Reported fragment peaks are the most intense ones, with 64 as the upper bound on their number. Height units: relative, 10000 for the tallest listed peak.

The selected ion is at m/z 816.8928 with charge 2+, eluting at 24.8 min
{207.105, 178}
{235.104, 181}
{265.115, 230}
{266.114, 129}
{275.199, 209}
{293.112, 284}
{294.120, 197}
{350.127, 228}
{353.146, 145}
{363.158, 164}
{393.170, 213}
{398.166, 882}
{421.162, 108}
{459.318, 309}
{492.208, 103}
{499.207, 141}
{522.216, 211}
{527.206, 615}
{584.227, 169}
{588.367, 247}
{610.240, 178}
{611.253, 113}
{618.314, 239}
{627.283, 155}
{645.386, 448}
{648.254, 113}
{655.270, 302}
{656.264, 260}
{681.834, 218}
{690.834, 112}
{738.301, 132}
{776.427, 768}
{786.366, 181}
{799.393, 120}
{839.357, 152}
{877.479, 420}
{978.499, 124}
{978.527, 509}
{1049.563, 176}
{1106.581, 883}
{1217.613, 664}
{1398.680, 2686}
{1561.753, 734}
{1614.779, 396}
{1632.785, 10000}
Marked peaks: 235.104 = b2+, 265.115 = internal YE-CO, 293.112 = internal YE, 398.166 = b3+, 459.318 = y4+, 527.206 = b4+, 584.227 = b5+, 618.314 = y12++, 645.386 = y6+, 655.270 = b6+, 690.834 = y13-H2O++, 738.301 = b7-H2O+, 776.427 = y7+, 839.357 = b8-H2O+, 877.479 = y8+, 978.527 = y9+, 1049.563 = y10+, 1106.581 = y11+, 1217.613 = y12-H2O+, 1398.680 = y13+, 1561.753 = y14+, 1632.785 = p+
Candidate peptides: {"AYYEGATTMADIAKK": "99%"}
Elemental formula: C72H113N17O24S
Explained intensity: 83%
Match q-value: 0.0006
Neutral mass: 1631.771 Da
Stretches of unproven order: A10-D11, I12-K15

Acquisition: Digestion protease: trypsin.